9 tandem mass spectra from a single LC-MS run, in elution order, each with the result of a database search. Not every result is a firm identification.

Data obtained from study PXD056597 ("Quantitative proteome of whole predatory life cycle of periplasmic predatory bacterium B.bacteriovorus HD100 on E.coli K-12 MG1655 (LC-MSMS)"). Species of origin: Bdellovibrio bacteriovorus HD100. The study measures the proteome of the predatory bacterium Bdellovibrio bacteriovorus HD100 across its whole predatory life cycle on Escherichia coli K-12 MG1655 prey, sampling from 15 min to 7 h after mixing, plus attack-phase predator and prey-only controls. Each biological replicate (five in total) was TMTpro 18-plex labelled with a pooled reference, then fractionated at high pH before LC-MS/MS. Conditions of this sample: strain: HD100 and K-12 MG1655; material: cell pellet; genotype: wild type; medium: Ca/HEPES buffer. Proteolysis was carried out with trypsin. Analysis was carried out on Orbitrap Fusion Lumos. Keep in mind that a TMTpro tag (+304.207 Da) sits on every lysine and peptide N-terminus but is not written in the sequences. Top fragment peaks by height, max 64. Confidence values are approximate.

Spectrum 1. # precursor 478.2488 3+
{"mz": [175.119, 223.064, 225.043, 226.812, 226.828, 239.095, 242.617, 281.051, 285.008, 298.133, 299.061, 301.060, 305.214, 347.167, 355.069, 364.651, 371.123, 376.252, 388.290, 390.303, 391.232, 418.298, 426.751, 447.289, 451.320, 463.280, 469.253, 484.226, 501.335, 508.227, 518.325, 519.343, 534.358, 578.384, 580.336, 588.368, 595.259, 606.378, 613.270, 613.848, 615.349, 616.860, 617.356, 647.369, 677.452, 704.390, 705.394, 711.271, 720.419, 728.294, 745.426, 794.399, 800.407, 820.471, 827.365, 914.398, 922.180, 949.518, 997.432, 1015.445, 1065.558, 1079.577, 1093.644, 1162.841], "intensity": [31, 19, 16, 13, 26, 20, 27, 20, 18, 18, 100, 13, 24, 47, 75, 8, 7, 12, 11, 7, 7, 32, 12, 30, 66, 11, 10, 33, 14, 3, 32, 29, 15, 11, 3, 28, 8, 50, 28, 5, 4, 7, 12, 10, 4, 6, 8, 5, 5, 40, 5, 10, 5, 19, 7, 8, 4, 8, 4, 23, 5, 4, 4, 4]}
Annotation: 175.119: y1 +R, 347.167: y3 +GD, 484.226: y4 +H, 242.617: y4(2+), 613.270: y5 +E, 728.294: y6 +D, 364.651: y6(2+), 827.365: y7 +V, 914.398: y8 +S, 1015.445: y9 +T, 508.227: y9(2+), 418.298: b1 +L, 519.343: b2 +T, 606.378: b3 +S, 820.471: b5 +VD, 949.518: b6 +E, 595.259: y5-H2O, 298.133: y5-H2O(2+), 711.271: y6-NH3, 997.432: y9-H2O, 501.335: b2-H2O, 588.368: b3-H2O, 390.303: a1, 578.384: a3, 305.214: intact tag
Proposed peptides:
1. LTSVDEHGDR, very strong, 99%
Elemental formula: C53[13C]7H98N16[15N]2O22

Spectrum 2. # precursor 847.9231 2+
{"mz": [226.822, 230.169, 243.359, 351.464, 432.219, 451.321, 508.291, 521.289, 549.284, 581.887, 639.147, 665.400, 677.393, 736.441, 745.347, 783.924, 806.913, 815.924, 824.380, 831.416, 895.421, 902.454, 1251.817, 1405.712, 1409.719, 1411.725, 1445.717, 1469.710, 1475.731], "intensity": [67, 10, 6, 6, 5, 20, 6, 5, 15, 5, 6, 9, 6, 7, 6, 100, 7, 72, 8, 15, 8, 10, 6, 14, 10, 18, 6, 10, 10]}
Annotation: 451.321: y1 +K, 549.284: b2 +ED, 824.380: b4 +M[Oxidation]Q, 895.421: b5 +A, 665.400: y3-CH4SO, 831.416: b5-CH4SO, 902.454: b6-CH4SO, 521.289: a2, 815.924: precursor-CH4SO(2+)
Proposed peptides:
1. EDM[Oxidation]QAAM[Oxidation]MK, weak, 50%
2. EDM[Oxidation]QAAMM[Oxidation]K, weak, 40%

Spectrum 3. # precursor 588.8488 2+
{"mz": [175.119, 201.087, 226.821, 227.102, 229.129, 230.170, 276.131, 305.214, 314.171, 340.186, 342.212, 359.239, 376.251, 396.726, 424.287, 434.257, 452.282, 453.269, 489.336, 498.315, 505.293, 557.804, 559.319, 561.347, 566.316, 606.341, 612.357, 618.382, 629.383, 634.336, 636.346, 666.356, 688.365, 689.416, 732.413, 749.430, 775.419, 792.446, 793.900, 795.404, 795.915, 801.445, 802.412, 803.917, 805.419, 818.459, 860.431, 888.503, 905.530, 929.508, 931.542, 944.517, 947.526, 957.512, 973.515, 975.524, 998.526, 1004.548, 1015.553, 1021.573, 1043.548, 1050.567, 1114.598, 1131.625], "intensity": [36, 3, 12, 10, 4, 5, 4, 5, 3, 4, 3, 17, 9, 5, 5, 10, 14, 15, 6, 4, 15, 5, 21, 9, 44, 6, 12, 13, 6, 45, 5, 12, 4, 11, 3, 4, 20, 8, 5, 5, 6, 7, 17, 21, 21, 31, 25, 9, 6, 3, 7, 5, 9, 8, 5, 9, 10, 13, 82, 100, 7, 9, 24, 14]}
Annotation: 175.119: y1 +R, 359.239: y3 +LA, 559.319: y5 +AE, 688.365: y6 +E, 801.445: y7 +I, 376.251: b1 +A, 489.336: b2 +I, 618.382: b3 +E, 689.416: b4 +A, 818.459: b5 +E, 931.542: b6 +L, 229.129: y2-NH3, 342.212: y3-NH3, 305.214: intact tag
Proposed peptides:
1. AIEAELAR, very strong, 99%
Elemental formula: C45[13C]7H90N12[15N]2O16
Likely interfering peptide: EAEPEIYNAIRR [z=3] - 505.293: b2, 629.383: y5, 634.336: b3, 792.446: y6, 860.431: b5, 905.530: y7, 973.515: b6, 1131.625: y9

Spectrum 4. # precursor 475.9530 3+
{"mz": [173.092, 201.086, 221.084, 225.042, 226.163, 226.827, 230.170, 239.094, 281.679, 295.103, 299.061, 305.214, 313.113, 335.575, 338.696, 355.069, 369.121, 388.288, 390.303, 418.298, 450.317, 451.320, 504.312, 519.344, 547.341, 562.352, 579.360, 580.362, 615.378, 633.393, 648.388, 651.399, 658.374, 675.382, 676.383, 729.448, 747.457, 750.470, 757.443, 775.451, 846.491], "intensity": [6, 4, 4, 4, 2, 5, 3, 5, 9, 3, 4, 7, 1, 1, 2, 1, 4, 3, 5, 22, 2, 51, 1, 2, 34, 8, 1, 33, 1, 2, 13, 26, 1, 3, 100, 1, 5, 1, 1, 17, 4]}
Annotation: 451.320: y1 +K, 226.163: y1(2+), 580.362: y2 +E, 651.399: y3 +A, 750.470: y4 +V, 418.298: b1 +I, 547.341: b2 +E, 676.383: b3 +E, 775.451: b4 +V, 846.491: b5 +A, 562.352: y2-H2O, 281.679: y2-H2O(2+), 633.393: y3-H2O, 658.374: b3-H2O, 757.443: b4-H2O, 390.303: a1, 519.344: a2, 648.388: a3, 747.457: a4, 173.092: internal AE-CO, 201.086: internal AE, 305.214: intact tag
Proposed peptides:
1. IEEVAEK, very strong, 99%
Elemental formula: C51[13C]14H110N10[15N]4O20

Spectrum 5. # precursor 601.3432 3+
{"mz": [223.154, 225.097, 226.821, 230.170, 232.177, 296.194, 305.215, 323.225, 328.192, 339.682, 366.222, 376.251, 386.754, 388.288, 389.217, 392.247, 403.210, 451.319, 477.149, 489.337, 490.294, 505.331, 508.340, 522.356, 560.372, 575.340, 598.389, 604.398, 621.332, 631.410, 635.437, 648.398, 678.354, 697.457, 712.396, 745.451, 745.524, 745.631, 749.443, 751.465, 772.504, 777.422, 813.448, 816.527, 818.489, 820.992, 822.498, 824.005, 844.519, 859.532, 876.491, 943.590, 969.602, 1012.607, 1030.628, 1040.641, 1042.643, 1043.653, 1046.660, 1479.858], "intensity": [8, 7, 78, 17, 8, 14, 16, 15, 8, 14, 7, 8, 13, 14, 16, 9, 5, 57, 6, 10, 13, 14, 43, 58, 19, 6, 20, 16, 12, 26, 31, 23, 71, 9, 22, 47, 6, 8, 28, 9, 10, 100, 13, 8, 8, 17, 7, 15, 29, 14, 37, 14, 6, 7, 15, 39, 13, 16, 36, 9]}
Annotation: 451.319: y1 +K, 508.340: y2 +G, 328.192: y3(2+) +M[Oxidation], 712.396: y4 +G, 813.448: y5 +T, 490.294: b2 +NA, 621.332: b3 +M, 678.354: b4 +G, 777.422: b5 +V, 876.491: b6 +V, 296.194: y3-CH4SO(2+), 648.398: y4-CH4SO, 749.443: y5-CH4SO, 305.215: intact tag
Proposed peptides:
1. NAMGVVLTGM[Oxidation]GK, very strong, 99%
Elemental formula: C65[13C]14H138N16[15N]4O22S2

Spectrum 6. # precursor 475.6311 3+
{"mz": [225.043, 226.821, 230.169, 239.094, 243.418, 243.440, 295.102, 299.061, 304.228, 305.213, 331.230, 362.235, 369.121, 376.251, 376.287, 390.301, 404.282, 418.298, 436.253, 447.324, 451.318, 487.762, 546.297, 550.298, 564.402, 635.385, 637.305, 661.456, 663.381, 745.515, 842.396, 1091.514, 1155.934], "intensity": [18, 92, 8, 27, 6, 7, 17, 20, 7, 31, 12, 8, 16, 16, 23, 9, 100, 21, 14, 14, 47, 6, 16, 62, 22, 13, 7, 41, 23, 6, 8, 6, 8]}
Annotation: 451.318: y1 +K, 564.402: y2 +L, 661.456: y3 +P, 331.230: y3(2+), 436.253: b1 +M, 550.298: b2 +N, 663.381: b3 +L, 635.385: a3, 305.213: intact tag
Proposed peptides:
1. MNLTPLK, very strong, 98%
Elemental formula: C52[13C]14H115N11[15N]4O16S

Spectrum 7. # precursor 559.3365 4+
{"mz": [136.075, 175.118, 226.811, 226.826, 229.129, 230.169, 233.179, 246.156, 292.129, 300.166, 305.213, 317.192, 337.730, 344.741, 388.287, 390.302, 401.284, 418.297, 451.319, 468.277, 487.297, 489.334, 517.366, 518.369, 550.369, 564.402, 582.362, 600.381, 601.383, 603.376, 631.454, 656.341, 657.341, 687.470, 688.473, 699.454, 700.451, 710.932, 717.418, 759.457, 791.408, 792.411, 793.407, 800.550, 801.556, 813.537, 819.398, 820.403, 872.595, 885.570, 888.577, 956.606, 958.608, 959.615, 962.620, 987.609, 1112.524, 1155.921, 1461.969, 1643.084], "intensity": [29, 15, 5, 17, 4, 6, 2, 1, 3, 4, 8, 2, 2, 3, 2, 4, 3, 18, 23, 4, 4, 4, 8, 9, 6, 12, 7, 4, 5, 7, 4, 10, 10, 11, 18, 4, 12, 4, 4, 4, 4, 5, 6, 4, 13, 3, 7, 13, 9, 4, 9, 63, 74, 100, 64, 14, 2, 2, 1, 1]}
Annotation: 175.118: y1 +R, 582.362: y7(2+), 710.932: y10(2+) +GSI, 759.457: y11(2+) +P, 418.297: b1 +L, 489.334: b2 +A, 603.376: b3 +N, 717.418: b4 +N, 390.302: a1, 305.213: intact tag
Proposed peptides:
1. LANNPGSIFAQKPIR, strong, 90%
Elemental formula: C89[13C]14H170N24[15N]4O26
Likely interfering peptide: LVIGIAAR [z=2] - 246.156: y2, 317.192: y3, 487.297: y5, 517.366: b2, 600.381: y6, 687.470: b4, 699.454: y7, 800.550: b5

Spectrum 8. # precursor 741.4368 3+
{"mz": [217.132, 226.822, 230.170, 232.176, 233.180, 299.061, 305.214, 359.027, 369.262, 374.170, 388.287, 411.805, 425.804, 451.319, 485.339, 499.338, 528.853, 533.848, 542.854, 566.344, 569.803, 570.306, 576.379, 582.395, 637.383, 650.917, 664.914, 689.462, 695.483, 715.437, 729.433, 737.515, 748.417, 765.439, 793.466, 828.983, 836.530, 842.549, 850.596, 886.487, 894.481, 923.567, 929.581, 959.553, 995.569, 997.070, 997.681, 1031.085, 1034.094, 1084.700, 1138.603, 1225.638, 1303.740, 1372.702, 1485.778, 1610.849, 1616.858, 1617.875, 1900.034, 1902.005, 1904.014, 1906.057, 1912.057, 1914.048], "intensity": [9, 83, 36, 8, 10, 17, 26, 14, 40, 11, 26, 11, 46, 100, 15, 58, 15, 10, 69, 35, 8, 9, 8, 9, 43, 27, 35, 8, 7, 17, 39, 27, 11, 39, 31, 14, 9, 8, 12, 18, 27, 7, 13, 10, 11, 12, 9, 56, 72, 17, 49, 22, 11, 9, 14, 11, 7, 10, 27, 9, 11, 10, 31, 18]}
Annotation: 451.319: y1 +K, 566.344: y2 +D, 637.383: y3 +A, 765.439: y4 +Q, 894.481: y5 +E, 1138.603: y7 +PF, 569.803: y7(2+), 1225.638: y8 +S, 1372.702: y9 +F, 1485.778: y10 +I, 737.515: b1 +K, 369.262: b1(2+), 850.596: b2 +I, 425.804: b2(2+), 997.681: b3 +F, 499.338: b3(2+), 1084.700: b4 +S, 542.854: b4(2+), 664.914: b6(2+) +PF, 729.433: b7(2+) +E, 793.466: b8(2+) +Q, 828.983: b9(2+) +A, 886.487: b10(2+) +D, 748.417: y4-NH3, 533.848: b4-H2O(2+), 374.170: internal PFE, 305.214: intact tag, 570.306: y7(2+) M+1
Proposed peptides:
1. KIFSPFEQADK, very strong, 99%
Elemental formula: C85[13C]21H167N17[15N]6O27

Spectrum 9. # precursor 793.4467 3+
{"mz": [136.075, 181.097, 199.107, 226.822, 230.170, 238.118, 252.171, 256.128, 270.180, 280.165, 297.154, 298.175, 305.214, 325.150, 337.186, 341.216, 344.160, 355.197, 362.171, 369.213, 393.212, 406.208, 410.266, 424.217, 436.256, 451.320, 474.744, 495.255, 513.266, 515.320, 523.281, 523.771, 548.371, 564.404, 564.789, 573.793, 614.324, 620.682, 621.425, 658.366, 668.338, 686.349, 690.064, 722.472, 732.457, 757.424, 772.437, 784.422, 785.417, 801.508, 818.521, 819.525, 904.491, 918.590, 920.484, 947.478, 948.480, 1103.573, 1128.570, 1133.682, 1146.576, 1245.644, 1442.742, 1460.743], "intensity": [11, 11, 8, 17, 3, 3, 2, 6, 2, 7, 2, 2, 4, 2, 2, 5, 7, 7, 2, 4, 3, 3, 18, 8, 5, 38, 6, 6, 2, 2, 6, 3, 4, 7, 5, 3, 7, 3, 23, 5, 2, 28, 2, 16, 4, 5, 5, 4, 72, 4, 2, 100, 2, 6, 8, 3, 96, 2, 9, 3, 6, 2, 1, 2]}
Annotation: 451.320: y1 +K, 564.404: y2 +I, 621.425: y3 +G, 722.472: y4 +T, 819.525: y5 +P, 410.266: y5(2+), 918.590: y6 +V, 1133.682: y9 +GSA, 436.256: b1 +M, 523.281: b2 +S, 686.349: b3 +Y, 785.417: b4 +V, 948.480: b5 +Y, 1146.576: b7 +PT, 1245.644: b8 +V, 1460.743: b11 +GSA, 801.508: y5-H2O, 668.338: b3-H2O, 1128.570: b7-H2O, 757.424: a4, 920.484: a5, 181.097: internal PT-H2O, 199.107: internal PT, 238.118: internal PTG-H2O, 256.128: internal PTG, 280.165: internal PTV-H2O, 298.175: internal PTV, 344.160: internal YPT-H2O, 355.197: internal PTVG, 362.171: internal YPT, 369.213: internal AVPT, 513.266: internal PTVGSA, 136.075: Imm-Y, 305.214: intact tag
Proposed peptides:
1. MSYVYPTVGSAVPTGIK, very strong, 99%
Elemental formula: C97[13C]14H178N20[15N]4O30S